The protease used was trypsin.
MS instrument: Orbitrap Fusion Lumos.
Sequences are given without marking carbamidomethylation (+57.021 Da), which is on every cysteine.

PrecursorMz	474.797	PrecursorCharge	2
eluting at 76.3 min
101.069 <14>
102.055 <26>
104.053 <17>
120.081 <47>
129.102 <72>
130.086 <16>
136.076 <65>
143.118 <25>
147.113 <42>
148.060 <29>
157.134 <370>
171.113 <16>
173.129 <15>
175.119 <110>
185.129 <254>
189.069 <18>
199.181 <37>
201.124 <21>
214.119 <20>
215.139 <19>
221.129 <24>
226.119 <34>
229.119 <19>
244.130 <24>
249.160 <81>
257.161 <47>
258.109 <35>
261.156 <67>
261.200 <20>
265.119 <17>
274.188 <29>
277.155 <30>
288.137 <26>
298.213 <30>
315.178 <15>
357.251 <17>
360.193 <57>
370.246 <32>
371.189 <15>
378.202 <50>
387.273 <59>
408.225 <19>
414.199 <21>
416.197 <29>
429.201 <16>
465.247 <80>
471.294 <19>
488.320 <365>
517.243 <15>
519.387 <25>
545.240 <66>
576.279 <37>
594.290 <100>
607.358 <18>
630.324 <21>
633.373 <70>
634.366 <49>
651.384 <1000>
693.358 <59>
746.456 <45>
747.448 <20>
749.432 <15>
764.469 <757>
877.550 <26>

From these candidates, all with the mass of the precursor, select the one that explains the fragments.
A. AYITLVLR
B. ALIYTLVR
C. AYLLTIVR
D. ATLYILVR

Option B.

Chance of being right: 0.99
Fragment matches:
mz,ion
175.12,y1
274.19,y2
387.27,y3
488.32,y4
651.38,y5
764.47,y6
877.55,y7
185.13,b2
298.21,b3
257.16,y2-NH3
370.25,y3-NH3
471.29,y4-NH3
633.37,y5-H2O
746.46,y6-H2O
747.45,y6-NH3
157.13,a2
215.14,internal-TL
249.16,internal-IY-CO
265.12,internal-YT
277.16,internal-IY
360.19,internal-IYT-H2O
378.20,internal-IYT
136.08,imm(Y)
Apparently also in the isolation window: MGVQEIAVEGFNK (3+, m/z 474.57): y1 147.11, b2 189.07, y2 261.16, b3 288.14, y3 408.23, b4 416.20, y4 465.25, b5 545.24, y5 594.29, y6 693.36